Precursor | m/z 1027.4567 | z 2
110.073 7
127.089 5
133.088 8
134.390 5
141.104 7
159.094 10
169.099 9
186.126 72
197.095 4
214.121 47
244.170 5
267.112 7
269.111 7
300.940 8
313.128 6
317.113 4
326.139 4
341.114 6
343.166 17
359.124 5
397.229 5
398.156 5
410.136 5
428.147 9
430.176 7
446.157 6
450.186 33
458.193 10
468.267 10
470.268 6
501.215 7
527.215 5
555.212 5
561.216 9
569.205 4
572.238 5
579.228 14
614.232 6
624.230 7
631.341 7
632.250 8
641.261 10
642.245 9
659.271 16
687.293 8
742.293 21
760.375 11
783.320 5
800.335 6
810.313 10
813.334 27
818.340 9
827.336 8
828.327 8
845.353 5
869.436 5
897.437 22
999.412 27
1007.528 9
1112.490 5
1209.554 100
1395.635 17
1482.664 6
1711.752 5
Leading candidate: NVEDNSWPIWAYEHMY
Confidence: 0.99
Modified residues: none
Molecular formula: C95H124N22O28S
Calculated monoisotopic mass: 2052.8676 Da
Precursor mass error: +15.2 ppm
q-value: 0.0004
Residues whose order the peaks leave open: N1-V2, M15-Y16
Fragment ions: y2 = 313.128, y3 = 450.186, y4 = 579.228, y5 = 742.293, y6 = 813.334, y7 = 999.412, y8 = 1112.490, y9 = 1209.554, y10 = 1395.635, y11 = 1482.664, y13 = 1711.752, b2 = 214.121, b3 = 343.166, b4 = 458.193, b5 = 572.238, b6 = 659.271, b7 = 845.353, y4-18 = 561.216, b2-17 = 197.095, b3-17 = 326.139, b5-17 = 555.212, b6-18 = 641.261, b6-17 = 642.245, b7-18 = 827.336, b7-17 = 828.327, a2 = 186.126, internal EH = 267.112, internal HM = 269.111, internal DNS = 317.113, internal EDN-18 = 341.114, internal EDN = 359.124, internal WPI = 397.229, internal EHM = 398.156, internal YEH = 430.176, internal EDNS = 446.157, internal PIWA = 468.267, internal AYEH = 501.215, internal PIWAYE = 760.375, imm H = 110.073, imm W = 159.094

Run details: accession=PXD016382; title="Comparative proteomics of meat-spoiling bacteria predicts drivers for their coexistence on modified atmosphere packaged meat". Experimental condition: material: bacterial cells; medium: meat simulation medium; time: exponential growth phase. Digestion of the proteins employed trypsin. The mass spectrometer used was Q Exactive HF-X, with HCD as the fragmentation method.